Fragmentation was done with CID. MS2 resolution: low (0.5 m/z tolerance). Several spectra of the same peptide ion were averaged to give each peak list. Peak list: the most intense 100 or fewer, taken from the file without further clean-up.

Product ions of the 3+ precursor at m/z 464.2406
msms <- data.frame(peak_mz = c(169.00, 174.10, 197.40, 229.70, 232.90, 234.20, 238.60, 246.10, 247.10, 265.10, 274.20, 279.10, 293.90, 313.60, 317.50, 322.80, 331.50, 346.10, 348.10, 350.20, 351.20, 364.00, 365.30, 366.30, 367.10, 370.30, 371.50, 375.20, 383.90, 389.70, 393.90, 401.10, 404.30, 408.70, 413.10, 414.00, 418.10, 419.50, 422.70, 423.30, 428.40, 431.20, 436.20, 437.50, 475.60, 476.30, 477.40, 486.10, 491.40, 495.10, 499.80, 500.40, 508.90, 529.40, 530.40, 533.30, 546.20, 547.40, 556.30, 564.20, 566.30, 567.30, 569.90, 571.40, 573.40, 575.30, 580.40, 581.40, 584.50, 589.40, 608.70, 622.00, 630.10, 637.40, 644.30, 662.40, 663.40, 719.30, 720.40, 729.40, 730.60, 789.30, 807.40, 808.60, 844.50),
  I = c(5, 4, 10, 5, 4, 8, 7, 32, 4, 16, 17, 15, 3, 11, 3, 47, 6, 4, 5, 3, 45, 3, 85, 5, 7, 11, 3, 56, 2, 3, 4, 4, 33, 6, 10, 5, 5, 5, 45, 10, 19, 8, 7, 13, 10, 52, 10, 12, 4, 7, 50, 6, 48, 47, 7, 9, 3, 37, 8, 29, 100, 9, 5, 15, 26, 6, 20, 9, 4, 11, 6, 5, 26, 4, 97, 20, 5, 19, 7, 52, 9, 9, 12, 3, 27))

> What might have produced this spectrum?
GGVRPVYDATEAR
Confidence: 0.99
Not ruled out: none

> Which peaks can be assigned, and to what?
y2 at 246.10, y3 at 375.20, y4 at 476.30, y5 at 547.40, y5++ at 274.20, y6 at 662.40, y7++ at 413.10, y10++ at 589.40, b4 at 370.30, b5++ at 234.20, b6 at 566.30, b7 at 729.40, b7++ at 365.30, b8 at 844.50, b8++ at 422.70, b10++ at 508.90, b11++ at 573.40, b10-H2O++ at 499.80, y4 isotope at 477.40, b6 isotope at 567.30, y6 isotope at 663.40, b7 isotope at 730.60

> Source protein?
Succinate--CoA ligase [ADP-forming] subunit beta, mitochondrial (SPCC1620.08, O94415), residues 87 to 99.

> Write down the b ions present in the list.
b4, b5, b6, b7, b8, b10 and b11.

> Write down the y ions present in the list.
y2, y3, y4, y5, y6, y7 and y10.

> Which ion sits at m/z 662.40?
The peak at m/z 662.40 belongs to y6, i.e. the last 6 residues (DATEAR), charge 1+.